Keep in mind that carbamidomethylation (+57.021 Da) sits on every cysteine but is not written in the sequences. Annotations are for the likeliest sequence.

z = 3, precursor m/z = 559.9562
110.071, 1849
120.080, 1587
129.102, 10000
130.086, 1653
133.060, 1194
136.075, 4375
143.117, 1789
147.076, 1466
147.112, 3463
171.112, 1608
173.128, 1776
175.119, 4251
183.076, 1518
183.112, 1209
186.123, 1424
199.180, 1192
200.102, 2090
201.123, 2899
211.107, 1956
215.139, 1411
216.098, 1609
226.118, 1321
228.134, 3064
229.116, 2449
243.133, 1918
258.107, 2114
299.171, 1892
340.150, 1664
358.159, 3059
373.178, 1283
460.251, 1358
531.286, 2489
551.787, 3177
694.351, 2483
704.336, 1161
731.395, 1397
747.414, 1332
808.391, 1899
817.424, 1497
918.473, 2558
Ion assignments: 136.075 is Imm-Y, 175.119 is y1, 186.123 is b2, 460.251 is y4, 531.286 is y5, 694.351 is y6, 808.391 is y7, 918.473 is y8-H2O
Candidates, best first:
1. KGEDVVNKNYAAVDR	good, 90%
Chemical formula: C71H116N22O25 | Theoretical neutral mass: 1676.8482 Da | Share of listed intensity explained: 24% | Neutral mass: 1676.847 Da

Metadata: The sample: organism: human gut metagenome; material: feces (ex vivo cultured gut microbiota). The digesting enzyme was trypsin. The instrument in this experiment was Orbitrap Exploris 480; ions were fragmented by HCD.